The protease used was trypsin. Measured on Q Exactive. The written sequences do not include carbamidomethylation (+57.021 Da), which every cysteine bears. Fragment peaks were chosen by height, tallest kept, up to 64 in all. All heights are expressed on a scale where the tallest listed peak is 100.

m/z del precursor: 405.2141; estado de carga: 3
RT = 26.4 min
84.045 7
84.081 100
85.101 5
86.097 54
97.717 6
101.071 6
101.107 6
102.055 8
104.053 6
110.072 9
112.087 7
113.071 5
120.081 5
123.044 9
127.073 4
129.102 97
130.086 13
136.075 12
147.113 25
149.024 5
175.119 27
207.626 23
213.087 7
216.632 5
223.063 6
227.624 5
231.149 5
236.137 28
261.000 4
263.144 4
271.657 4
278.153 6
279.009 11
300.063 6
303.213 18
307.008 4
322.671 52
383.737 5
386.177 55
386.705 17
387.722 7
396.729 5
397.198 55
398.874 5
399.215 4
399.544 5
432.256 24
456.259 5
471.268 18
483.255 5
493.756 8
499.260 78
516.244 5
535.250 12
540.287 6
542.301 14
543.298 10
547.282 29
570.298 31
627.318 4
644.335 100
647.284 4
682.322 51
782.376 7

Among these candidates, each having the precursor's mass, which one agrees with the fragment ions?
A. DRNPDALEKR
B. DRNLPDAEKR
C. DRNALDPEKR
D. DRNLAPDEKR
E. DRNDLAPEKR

D - DRNLAPDEKR.

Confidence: very strong
Assignments: 84.045 immonium E-H2O | 84.081 immonium K-NH3 | 86.097 immonium L/I | 101.107 immonium K | 102.055 immonium E | 112.087 immonium R-NH3 | 175.119 y1 | 207.626 y3-H2O^2+ | 213.087 int PD | 216.632 y3^2+ | 303.213 y2 | 322.671 y5^2+ | 386.177 b3 | 432.256 y3 | 471.268 a4 | 499.260 b4 | 542.301 a5 | 547.282 y4 | 570.298 b5 | 644.335 y5 | 782.376 b7